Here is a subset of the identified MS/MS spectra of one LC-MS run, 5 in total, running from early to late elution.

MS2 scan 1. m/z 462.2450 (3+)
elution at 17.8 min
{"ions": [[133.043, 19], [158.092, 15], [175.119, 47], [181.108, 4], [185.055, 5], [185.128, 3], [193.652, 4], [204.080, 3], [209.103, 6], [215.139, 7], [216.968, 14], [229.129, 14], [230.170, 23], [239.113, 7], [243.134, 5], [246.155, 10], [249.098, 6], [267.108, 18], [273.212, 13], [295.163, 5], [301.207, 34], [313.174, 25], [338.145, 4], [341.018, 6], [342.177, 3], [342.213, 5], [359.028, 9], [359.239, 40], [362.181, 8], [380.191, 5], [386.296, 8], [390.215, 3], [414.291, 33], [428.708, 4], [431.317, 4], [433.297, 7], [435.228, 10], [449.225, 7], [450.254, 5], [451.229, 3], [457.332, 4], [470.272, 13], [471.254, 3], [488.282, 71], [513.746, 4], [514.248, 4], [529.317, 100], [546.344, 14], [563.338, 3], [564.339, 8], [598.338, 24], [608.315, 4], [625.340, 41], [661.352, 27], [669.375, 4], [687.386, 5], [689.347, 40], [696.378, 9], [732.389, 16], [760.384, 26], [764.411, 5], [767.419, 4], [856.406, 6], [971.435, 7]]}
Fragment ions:
| m/z | ion |
|---|---|
| 175.119 | y1 |
| 246.155 | y2 |
| 359.239 | y3 |
| 488.282 | y4 |
| 625.340 | y5 |
| 313.174 | y5^2+ |
| 696.378 | y6 |
| 856.406 | y7 |
| 428.708 | y7^2+ |
| 971.435 | y8 |
| 301.207 | b1 |
| 414.291 | b2 |
| 529.317 | b3 |
| 689.347 | b4 |
| 760.384 | b5 |
| 449.225 | b6^2+ |
| 513.746 | b7^2+ |
| 158.092 | y1-17 |
| 229.129 | y2-17 |
| 342.213 | y3-17 |
| 470.272 | y4-18 |
| 471.254 | y4-17 |
| 608.315 | y5-17 |
| 273.212 | a1 |
| 386.296 | a2 |
| 661.352 | a4 |
| 732.389 | a5 |
| 181.108 | int AH-28 |
| 185.128 | int LA |
| 209.103 | int AH |
| 215.139 | int EL-28 |
| 239.113 | int HE-28 |
| 243.134 | int EL |
| 249.098 | int HE-18 |
| 267.108 | int HE |
| 338.145 | int AHE |
| 362.181 | int HEL-18 |
| 380.191 | int HEL |
| 451.229 | int AHEL |
| 133.043 | imm C(cam) |
| 230.170 | intact tag |
| 514.248 | b7^2+ 13C |
Best candidate: (tmt)-AIDC(cam)AHELAR 0.99
Elemental formula: C55[13C]4H98N17[15N]O18S; Theoretical neutral mass: 1383.7132 Da; Explained intensity: 83%; Protein match: Hemocyanin type 1 (A0A7R6RYX0); Location: 250-259

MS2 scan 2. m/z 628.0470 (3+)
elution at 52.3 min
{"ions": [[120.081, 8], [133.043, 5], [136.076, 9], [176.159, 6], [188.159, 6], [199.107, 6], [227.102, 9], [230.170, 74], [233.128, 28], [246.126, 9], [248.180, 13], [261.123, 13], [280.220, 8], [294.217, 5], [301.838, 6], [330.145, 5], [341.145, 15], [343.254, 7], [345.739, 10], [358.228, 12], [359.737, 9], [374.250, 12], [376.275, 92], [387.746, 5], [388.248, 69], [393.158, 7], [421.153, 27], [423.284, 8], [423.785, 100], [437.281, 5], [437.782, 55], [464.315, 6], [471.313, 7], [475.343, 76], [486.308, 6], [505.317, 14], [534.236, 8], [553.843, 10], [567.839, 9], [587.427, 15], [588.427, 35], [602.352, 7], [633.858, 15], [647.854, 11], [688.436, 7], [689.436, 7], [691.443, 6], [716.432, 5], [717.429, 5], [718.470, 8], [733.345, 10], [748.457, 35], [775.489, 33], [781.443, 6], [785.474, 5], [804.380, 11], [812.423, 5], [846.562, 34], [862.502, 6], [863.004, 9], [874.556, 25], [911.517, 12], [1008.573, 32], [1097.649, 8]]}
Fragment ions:
| m/z | ion |
|---|---|
| 376.275 | y1 |
| 475.343 | y2 |
| 588.427 | y3 |
| 748.457 | y4 |
| 911.517 | y5 |
| 1008.573 | y6 |
| 587.427 | b1 |
| 294.217 | b1^2+ |
| 718.470 | b2 |
| 359.737 | b2^2+ |
| 775.489 | b3 |
| 388.248 | b3^2+ |
| 874.556 | b4 |
| 437.782 | b4^2+ |
| 486.308 | b5^2+ |
| 567.839 | b6^2+ |
| 647.854 | b7^2+ |
| 846.562 | a4 |
| 233.128 | int PY-28 |
| 261.123 | int PY |
| 421.153 | int PYC(cam) |
| 534.236 | int PYC(cam)I |
| 133.043 | imm C(cam) |
| 136.076 | imm Y |
| 230.170 | intact tag |
Best candidate: (tmt)-K(tmt)MGVPYC(cam)IVK(tmt) 0.99
Elemental formula: C78[13C]12H151N16[15N]3O19S2; Theoretical neutral mass: 1881.1189 Da; Explained intensity: 64%; Protein match: 60S ribosomal protein L7a (RPL7A, A0A0H4PIL4); Location: 169-178

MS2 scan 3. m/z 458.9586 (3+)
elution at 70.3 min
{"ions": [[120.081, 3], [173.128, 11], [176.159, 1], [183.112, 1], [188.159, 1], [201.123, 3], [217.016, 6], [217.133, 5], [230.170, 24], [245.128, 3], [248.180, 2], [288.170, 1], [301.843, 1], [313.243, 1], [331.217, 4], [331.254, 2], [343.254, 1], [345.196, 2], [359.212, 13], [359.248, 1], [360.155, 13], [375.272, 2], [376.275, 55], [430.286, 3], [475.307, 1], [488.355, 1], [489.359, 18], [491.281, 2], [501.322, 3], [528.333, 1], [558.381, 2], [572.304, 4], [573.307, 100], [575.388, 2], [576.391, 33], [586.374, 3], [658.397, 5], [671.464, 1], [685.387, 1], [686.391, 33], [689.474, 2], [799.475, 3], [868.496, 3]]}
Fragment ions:
| m/z | ion |
|---|---|
| 376.275 | y1 |
| 489.359 | y2 |
| 576.391 | y3 |
| 689.474 | y4 |
| 359.212 | b1 |
| 573.307 | b3 |
| 686.391 | b4 |
| 799.475 | b5 |
| 359.248 | y1-17 |
| 558.381 | y3-18 |
| 671.464 | y4-18 |
| 868.496 | b6-18 |
| 331.217 | a1 |
| 430.286 | a2 |
| 658.397 | a4 |
| 173.128 | int LS-28 |
| 183.112 | int LS-18 |
| 201.123 | int LS |
| 230.170 | intact tag |
Best candidate: (tmt)-EVDLLSLK(tmt) 0.99
Elemental formula: C57[13C]8H113N11[15N]2O18; Theoretical neutral mass: 1373.8536 Da; Explained intensity: 84%; Protein match: Hemocyanin type 1 (A0A7R6RYX0); Location: 2934-2941

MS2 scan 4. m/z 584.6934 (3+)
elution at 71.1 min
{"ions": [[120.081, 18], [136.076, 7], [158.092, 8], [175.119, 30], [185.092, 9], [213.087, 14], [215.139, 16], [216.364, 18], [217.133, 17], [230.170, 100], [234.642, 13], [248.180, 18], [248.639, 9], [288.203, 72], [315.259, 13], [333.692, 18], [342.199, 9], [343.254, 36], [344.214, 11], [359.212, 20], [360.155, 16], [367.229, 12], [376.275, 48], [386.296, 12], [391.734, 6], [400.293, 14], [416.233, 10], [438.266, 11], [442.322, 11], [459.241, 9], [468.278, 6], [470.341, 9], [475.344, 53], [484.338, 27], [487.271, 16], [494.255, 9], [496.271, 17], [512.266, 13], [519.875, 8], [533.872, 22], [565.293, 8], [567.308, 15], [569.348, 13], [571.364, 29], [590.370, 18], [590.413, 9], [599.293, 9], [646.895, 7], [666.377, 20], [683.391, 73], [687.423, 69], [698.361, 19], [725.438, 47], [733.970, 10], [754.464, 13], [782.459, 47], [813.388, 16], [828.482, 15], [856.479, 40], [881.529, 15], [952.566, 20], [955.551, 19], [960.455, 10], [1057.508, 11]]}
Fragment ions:
| m/z | ion |
|---|---|
| 376.275 | y1 |
| 475.344 | y2 |
| 590.370 | y3 |
| 687.423 | y4 |
| 344.214 | y4^2+ |
| 343.254 | b1 |
| 569.348 | b3 |
| 683.391 | b4 |
| 782.459 | b5 |
| 881.529 | b6 |
| 952.566 | b7 |
| 315.259 | a1 |
| 754.464 | a5 |
| 230.170 | intact tag |
Best candidate: (tmt)-LPENVVAIPDVK(tmt) 0.99
Elemental formula: C75[13C]8H140N16[15N]2O22; Theoretical neutral mass: 1751.0599 Da; Explained intensity: 40%; Protein match: Glycerol-3-phosphate dehydrogenase [NAD(+)] (Gpdc2, A0A4Y1XUI4); Location: 72-83

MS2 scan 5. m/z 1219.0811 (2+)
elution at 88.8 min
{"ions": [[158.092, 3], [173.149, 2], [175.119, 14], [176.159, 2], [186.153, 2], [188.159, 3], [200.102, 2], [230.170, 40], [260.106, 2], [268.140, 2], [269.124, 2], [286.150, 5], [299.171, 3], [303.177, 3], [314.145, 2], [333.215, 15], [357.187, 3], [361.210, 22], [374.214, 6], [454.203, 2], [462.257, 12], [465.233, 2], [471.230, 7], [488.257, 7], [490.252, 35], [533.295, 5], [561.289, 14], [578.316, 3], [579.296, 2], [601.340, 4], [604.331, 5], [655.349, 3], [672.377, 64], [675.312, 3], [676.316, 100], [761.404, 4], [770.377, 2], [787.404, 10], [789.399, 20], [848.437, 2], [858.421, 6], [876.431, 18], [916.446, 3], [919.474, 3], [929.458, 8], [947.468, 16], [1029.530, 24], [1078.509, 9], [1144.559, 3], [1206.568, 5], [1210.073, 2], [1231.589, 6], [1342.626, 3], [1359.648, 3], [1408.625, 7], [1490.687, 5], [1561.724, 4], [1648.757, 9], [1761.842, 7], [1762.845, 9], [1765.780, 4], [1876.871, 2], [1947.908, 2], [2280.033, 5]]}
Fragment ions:
| m/z | ion |
|---|---|
| 175.119 | y1 |
| 303.177 | y2 |
| 374.214 | y3 |
| 488.257 | y4 |
| 601.340 | y5 |
| 672.377 | y6 |
| 787.404 | y7 |
| 916.446 | y8 |
| 1029.530 | y9 |
| 1144.559 | y10 |
| 1231.589 | y11 |
| 1359.648 | y12 |
| 1490.687 | y13 |
| 1561.724 | y14 |
| 1648.757 | y15 |
| 1761.842 | y16 |
| 1876.871 | y17 |
| 1947.908 | y18 |
| 361.210 | b1 |
| 490.252 | b2 |
| 561.289 | b3 |
| 676.316 | b4 |
| 789.399 | b5 |
| 876.431 | b6 |
| 947.468 | b7 |
| 1078.509 | b8 |
| 1206.568 | b9 |
| 1408.625 | b11 |
| 1765.780 | b14 |
| 158.092 | y1-17 |
| 286.150 | y2-17 |
| 357.187 | y3-17 |
| 471.230 | y4-17 |
| 655.349 | y6-17 |
| 770.377 | y7-17 |
| 1342.626 | y12-17 |
| 858.421 | b6-18 |
| 929.458 | b7-18 |
| 333.215 | a1 |
| 462.257 | a2 |
| 533.295 | a3 |
| 761.404 | a5 |
| 848.437 | a6 |
| 919.474 | a7 |
| 1210.073 | precursor-18^2+ |
| 200.102 | int AQ |
| 260.106 | int MQ |
| 299.171 | int AIN |
| 314.145 | int NAQ |
| 230.170 | intact tag |
| 1762.845 | y16 13C |
Best candidate: (tmt)-MEADISAMQSDLEDAINAQR 0.99
Elemental formula: C96[13C]4H166N27[15N]O38S2; Theoretical neutral mass: 2436.1464 Da; Explained intensity: 94%; Protein match: Paramyosin (A0A286QYA2); Location: 653-672

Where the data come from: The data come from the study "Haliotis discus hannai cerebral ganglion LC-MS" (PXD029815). Species: Haliotis discus hannai. The study asks why abalone movement behaviour differs between day and night. Cerebral ganglia of Haliotis discus hannai were collected at midnight (group D) and noon (group L) and compared by TMT quantitative proteomics; the labelled peptide mix was fractionated into 10 fractions, each run once. Proteolysis: trypsin. MS2 spectra: HCD, acquired on LTQ FT.